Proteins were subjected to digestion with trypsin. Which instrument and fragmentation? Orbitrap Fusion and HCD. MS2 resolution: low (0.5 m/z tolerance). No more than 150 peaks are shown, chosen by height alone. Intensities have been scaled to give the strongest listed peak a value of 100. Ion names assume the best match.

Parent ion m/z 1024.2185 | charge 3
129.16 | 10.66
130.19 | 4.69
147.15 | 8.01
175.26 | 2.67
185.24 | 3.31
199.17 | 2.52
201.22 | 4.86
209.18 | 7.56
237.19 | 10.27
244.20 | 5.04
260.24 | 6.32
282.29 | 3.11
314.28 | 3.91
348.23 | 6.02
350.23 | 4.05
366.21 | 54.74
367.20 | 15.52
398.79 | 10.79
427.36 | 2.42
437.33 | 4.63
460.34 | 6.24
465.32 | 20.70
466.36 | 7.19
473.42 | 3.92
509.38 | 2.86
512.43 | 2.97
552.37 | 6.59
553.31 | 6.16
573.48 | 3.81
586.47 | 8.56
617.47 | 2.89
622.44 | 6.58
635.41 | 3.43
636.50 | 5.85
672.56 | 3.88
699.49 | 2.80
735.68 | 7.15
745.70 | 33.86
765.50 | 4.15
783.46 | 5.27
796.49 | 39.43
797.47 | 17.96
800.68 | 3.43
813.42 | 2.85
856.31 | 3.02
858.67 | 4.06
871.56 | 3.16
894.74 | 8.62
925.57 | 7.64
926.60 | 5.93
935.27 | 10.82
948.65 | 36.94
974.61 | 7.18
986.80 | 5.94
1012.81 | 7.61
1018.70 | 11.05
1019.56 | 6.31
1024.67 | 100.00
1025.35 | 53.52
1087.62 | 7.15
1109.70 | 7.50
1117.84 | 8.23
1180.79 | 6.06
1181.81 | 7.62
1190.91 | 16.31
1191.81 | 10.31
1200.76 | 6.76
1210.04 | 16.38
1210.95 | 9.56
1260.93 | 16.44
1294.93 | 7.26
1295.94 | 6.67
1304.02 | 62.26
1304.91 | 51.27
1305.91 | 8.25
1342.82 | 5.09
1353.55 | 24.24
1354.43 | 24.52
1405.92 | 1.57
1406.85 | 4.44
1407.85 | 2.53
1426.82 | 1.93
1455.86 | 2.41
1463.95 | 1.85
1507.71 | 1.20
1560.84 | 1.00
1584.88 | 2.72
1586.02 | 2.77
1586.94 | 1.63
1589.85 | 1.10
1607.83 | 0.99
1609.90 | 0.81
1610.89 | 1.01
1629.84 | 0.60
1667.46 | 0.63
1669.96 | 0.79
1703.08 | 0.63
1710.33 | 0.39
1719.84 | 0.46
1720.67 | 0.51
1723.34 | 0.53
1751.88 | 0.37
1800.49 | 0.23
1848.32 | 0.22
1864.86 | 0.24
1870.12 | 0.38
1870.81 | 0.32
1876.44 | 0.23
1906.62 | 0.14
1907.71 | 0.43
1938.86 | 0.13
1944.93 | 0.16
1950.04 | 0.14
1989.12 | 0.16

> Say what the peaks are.
147.15	y1+ +K
260.24	y2+ +L
460.34	y4+ +SL
573.48	y5+ +L
672.56	y6+ +V
858.67	y8+ +SV
935.27	y16++
1210.04	y21++
1304.02	y23++ +ST
1353.55	y24++ +V
948.65	y25+++ +H
366.21	b3+ +DLH
465.32	b4+ +V
552.37	b5+ +S
1087.62	b10+
129.16	y1-H2O+
1294.93	y23-H2O++
348.23	b3-H2O+
635.41	b6-H2O+
1426.82	b13-NH3+
201.22	a2+
437.33	a4+
367.20	b3+ isotope
466.36	b4+ isotope

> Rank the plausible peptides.
DLHVSTGEFTDLKQQLERDSVVLSLLK, high, 99%